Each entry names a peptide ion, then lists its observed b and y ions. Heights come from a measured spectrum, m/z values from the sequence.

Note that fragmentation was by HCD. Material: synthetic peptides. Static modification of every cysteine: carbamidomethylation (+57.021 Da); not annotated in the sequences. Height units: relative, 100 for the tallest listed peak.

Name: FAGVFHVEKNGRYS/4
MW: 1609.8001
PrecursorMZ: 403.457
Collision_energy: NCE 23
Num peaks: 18
106.050 8 y(1)
219.113 14 b(2)
362.690 4 y(6)(2+)
363.853 4 y(9)(3+)
375.203 4 b(4)
412.876 12 y(10)(3+)
427.212 3 y(7)(2+)
445.898 6 y(11)(3+)
464.905 100 y(12)(3+)
476.746 7 y(8)(2+)
482.236 8 y(4)
488.585 92 y(13)(3+)
545.275 13 y(9)(2+)
596.279 6 y(5)
618.810 37 y(10)(2+)
668.344 7 y(11)(2+)
696.855 12 y(12)(2+)
952.485 1 y(8)

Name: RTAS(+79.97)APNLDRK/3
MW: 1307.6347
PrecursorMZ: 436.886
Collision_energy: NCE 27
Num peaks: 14
147.113 9 y(1)
152.111 18 y(2)(2+)
266.166 14 y(4)(2+)
303.214 21 y(2)
329.193 6 b(3)
371.714 100 y(6)(2+)
407.233 9 y(7)(2+)
418.241 48 y(3)
531.325 60 y(4)
567.229 5 b(5)
581.772 4 b(10)(2+)
645.368 69 y(5)
742.421 21 y(6)
778.324 7 b(7)

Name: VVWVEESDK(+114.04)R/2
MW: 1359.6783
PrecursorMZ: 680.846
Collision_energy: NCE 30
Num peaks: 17
175.119 5 y(1)
199.144 19 b(2)
385.223 33 b(3)
417.257 30 y(2)
484.292 5 b(4)
488.738 2 y(7)(2+)
532.284 4 y(3)
581.778 23 y(8)(2+)
613.334 2 b(5)
619.316 18 y(4)
631.312 3 y(9)(2+)
742.377 1 b(6)
748.358 31 y(5)
877.401 100 y(6)
976.469 52 y(7)
1162.549 40 y(8)
1261.617 1 y(9)

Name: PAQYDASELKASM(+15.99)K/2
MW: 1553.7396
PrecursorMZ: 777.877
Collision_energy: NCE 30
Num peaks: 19
147.113 9 y(1)
169.097 26 b(2)
294.148 9 y(2)
297.156 100 b(3)
381.180 19 y(3)
452.217 23 y(4)
460.219 13 b(4)
575.246 28 b(5)
580.312 21 y(5)
629.803 11 y(11)(2+)
693.396 19 y(6)
693.832 30 y(12)(2+)
729.351 21 y(13)(2+)
909.471 28 y(8)
975.442 9 b(9)
980.508 36 y(9)
1095.535 38 y(10)
1258.598 43 y(11)
1386.657 19 y(12)

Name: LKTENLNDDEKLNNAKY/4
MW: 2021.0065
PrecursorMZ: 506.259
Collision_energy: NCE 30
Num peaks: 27
182.081 28 y(1)
242.186 23 b(2)
293.663 15 b(5)(2+)
310.176 43 y(2)
343.234 5 b(3)
350.205 4 b(6)(2+)
381.213 15 y(3)
403.863 3 y(10)(3+)
407.227 3 b(7)(2+)
425.743 13 y(7)(2+)
464.740 3 b(8)(2+)
472.277 13 b(4)
479.572 3 y(12)(3+)
490.264 37 y(8)(2+)
495.256 16 y(4)
547.777 38 y(9)(2+)
586.320 78 b(5)
605.291 100 y(10)(2+)
609.299 28 y(5)
636.981 14 y(16)(3+)
662.312 89 y(11)(2+)
699.404 22 b(6)
718.854 5 y(12)(2+)
722.383 30 y(6)
775.876 7 y(13)(2+)
850.478 10 y(7)
1094.548 4 y(9)

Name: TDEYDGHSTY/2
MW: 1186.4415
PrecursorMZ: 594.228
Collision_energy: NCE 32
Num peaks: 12
182.081 26 y(1)
217.082 100 b(2)
283.129 6 y(2)
346.124 26 b(3)
507.220 11 y(4)
564.241 17 y(5)
679.268 27 y(6)
818.295 4 b(7)
842.332 30 y(7)
905.327 4 b(8)
971.374 23 y(8)
1086.401 10 y(9)

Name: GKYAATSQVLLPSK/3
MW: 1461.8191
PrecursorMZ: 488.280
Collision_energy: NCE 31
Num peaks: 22
147.113 9 y(1)
186.124 8 b(2)
234.145 9 y(2)
296.658 3 b(6)(2+)
328.721 1 y(6)(2+)
331.198 100 y(3)
340.174 2 b(7)(2+)
349.187 2 b(3)
404.203 1 b(8)(2+)
420.224 7 b(4)
444.282 31 y(4)
453.738 1 b(9)(2+)
491.261 10 b(5)
557.366 39 y(5)
592.309 10 b(6)
656.434 25 y(6)
679.341 4 b(7)
784.493 3 y(7)
807.400 13 b(8)
871.525 2 y(8)
906.468 5 b(9)
1019.552 1 b(10)

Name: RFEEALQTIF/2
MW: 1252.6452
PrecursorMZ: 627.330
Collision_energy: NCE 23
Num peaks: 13
166.086 62 y(1)
279.170 46 y(2)
373.695 6 b(6)(2+)
380.218 6 y(3)
437.725 18 b(7)(2+)
488.248 86 b(8)(2+)
508.277 8 y(4)
544.790 30 b(9)(2+)
633.299 10 b(5)
746.383 27 b(6)
874.442 46 b(7)
975.489 100 b(8)
1088.573 27 b(9)

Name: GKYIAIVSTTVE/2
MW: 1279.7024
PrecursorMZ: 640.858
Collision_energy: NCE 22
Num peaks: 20
148.060 63 y(1)
186.124 8 b(2)
247.129 45 y(2)
348.177 16 y(3)
349.187 6 b(3)
449.224 7 y(4)
462.271 25 b(4)
517.798 19 b(10)(2+)
533.308 24 b(5)
536.256 53 y(5)
567.332 19 b(11)(2+)
635.325 70 y(6)
646.392 100 b(6)
745.461 91 b(7)
748.409 14 y(7)
819.446 11 y(8)
832.493 10 b(8)
933.540 8 b(9)
1034.588 34 b(10)
1133.656 19 b(11)

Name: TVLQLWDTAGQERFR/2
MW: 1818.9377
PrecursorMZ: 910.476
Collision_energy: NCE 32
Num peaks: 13
175.119 27 y(1)
201.123 45 b(2)
314.207 18 b(3)
322.187 18 y(2)
442.266 27 b(4)
478.288 18 y(3)
482.752 100 y(8)(2+)
555.350 18 b(5)
810.418 18 y(13)(2+)
856.456 18 b(7)
964.496 73 y(8)
1079.523 18 y(9)
1265.602 18 y(10)

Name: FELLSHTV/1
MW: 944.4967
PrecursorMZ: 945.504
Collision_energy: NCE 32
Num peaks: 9
219.134 10 y(2)
277.118 100 b(2)
356.193 73 y(3)
390.202 60 b(3)
443.225 33 y(4)
556.309 12 y(5)
669.393 12 y(6)
727.377 22 b(6)
828.425 24 b(7)

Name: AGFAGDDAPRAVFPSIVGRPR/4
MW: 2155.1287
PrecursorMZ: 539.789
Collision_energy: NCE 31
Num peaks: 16
129.066 3 b(2)
175.119 1 y(1)
276.134 13 b(3)
347.171 2 b(4)
441.269 4 y(8)(2+)
484.625 2 y(13)(3+)
485.294 3 y(4)
508.304 12 y(14)(3+)
514.804 1 y(9)(2+)
546.646 13 y(15)(3+)
584.363 2 y(5)
584.988 7 y(16)(3+)
603.995 94 y(17)(3+)
627.674 100 y(18)(3+)
676.697 14 y(19)(3+)
695.704 18 y(20)(3+)

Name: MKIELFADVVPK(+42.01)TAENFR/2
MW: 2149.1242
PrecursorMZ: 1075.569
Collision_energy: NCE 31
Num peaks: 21
175.119 4 y(1)
260.143 15 b(2)
373.227 14 b(3)
436.230 7 y(3)
502.269 8 b(4)
615.353 12 b(5)
636.310 4 y(5)
737.358 4 y(6)
762.422 9 b(6)
833.459 8 b(7)
948.486 11 b(8)
1004.516 100 y(8)
1047.554 7 b(9)
1103.584 35 y(9)
1146.623 11 b(10)
1202.653 32 y(10)
1317.680 32 y(11)
1388.717 37 y(12)
1535.785 37 y(13)
1648.869 11 y(14)
1777.912 9 y(15)